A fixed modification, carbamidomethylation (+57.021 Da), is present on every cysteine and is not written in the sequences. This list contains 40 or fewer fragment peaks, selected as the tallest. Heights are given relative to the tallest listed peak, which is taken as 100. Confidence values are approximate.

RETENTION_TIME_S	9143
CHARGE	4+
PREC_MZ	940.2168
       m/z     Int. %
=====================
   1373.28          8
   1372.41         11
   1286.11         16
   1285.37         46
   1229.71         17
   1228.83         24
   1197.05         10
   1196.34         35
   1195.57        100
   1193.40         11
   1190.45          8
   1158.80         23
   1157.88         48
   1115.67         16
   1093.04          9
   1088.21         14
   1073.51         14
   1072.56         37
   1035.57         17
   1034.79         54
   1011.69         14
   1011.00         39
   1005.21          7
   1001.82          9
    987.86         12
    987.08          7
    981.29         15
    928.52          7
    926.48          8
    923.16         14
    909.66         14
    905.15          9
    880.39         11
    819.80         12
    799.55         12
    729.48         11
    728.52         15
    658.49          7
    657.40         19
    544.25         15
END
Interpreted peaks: none
Matches: unassigned
Neutral mass: 3756.838 Da

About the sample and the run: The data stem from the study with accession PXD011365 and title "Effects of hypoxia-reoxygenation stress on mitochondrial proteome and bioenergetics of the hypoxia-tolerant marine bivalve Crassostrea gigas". The sample derives from Magallana gigas. Recorded for this sample: material: gill mitochondria; extract: phosphoprotein-enriched mitochondrial proteins. Digestion of the proteins employed trypsin. MS/MS fragmentation: CID. Fragment m/z values are accurate only to about 0.5.